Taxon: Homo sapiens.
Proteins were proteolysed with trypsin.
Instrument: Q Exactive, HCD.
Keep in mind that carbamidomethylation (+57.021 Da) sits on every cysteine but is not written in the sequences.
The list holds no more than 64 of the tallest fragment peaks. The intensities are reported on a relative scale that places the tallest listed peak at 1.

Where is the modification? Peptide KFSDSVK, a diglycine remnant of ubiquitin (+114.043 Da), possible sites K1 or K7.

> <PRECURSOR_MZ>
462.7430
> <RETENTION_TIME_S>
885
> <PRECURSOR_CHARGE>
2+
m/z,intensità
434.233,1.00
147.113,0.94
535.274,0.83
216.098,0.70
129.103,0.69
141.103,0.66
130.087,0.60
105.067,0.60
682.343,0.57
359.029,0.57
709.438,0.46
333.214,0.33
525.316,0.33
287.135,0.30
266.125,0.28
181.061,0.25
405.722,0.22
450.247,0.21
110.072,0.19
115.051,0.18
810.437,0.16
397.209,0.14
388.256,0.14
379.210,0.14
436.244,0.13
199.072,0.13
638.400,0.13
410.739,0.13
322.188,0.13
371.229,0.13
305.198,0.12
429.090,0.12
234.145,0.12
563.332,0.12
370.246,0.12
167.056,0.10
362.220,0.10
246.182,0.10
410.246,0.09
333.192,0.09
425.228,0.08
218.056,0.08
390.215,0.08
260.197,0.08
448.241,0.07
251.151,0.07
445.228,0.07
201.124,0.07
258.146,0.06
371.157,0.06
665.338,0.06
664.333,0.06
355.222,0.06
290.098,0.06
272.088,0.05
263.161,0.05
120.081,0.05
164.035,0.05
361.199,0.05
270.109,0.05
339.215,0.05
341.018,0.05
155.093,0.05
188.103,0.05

The peptide is K[+114.0429]FSDSVK; the site is K1. Placement on K1 fits y1 at 147.113, y5 at 535.274 and y6 at 682.343; placement on K7 does not.

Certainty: very high, 99%
Annotation: imm(F) 120.081; y1-H2O 129.103; y1-NH3 130.087; y1 147.113; y2 246.182; internal SDS-H2O 272.088; internal SDS 290.098; y3 333.214; a2 362.220; b2 390.215; y4 448.241; y5 535.274; y6-H2O 664.333; y6 682.343
Likely also present: SQAIHQLK, 2+, precursor 462.77. Ions: b2 216.098; y2 260.197; b3 287.135; y3 388.256; y4 525.316; y5 638.400; b6 665.338; y6 709.438